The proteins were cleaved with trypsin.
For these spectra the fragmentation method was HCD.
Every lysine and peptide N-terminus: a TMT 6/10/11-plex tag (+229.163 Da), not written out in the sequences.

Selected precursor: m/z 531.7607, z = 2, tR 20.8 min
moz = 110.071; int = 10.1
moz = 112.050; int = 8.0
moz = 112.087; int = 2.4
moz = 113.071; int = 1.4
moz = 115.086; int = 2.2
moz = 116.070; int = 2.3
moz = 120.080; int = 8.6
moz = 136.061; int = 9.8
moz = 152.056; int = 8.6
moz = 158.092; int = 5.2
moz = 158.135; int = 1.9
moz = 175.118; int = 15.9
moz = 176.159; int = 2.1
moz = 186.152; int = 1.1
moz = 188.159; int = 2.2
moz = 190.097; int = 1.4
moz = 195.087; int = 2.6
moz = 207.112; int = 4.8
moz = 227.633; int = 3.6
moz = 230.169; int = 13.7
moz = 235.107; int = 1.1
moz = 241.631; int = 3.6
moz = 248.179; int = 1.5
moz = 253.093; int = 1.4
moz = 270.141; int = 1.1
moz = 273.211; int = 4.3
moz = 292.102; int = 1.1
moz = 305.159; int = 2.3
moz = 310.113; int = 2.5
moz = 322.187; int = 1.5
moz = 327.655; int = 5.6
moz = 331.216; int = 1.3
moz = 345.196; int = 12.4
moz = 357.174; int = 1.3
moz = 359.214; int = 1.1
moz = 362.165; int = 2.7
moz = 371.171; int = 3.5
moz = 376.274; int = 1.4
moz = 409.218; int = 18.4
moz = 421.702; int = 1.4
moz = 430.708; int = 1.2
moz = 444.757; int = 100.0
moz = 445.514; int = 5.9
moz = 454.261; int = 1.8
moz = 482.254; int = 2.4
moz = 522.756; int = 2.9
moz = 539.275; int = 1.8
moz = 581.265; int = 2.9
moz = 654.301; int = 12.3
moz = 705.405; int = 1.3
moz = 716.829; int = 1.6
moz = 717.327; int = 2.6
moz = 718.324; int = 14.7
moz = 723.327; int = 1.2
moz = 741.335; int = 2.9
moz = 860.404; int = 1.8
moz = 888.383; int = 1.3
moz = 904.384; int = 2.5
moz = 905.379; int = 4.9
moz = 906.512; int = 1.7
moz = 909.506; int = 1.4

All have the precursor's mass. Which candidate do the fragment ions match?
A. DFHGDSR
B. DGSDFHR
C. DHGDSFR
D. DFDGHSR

Answer: C, DHGDSFR.

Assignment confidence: probable, 90%
Annotation: 409.218 is y3, 175.118 is y1, 718.324 is y6, 230.169 is intact tag, 345.196 is b1, 654.301 is b4, 110.071 is Imm-H, 120.080 is Imm-F, 327.655 is b4++, 158.092 is y1-NH3, 371.171 is b5++, 581.265 is y5, 741.335 is b5, 522.756 is precursor-H2O++, 362.165 is b5-H2O++, 310.113 is int. HGD, 482.254 is b2, 112.087 is Imm-R-NH3, 305.159 is y2-NH3, 454.261 is a2, 539.275 is b3, 322.187 is y2, 723.327 is b5-H2O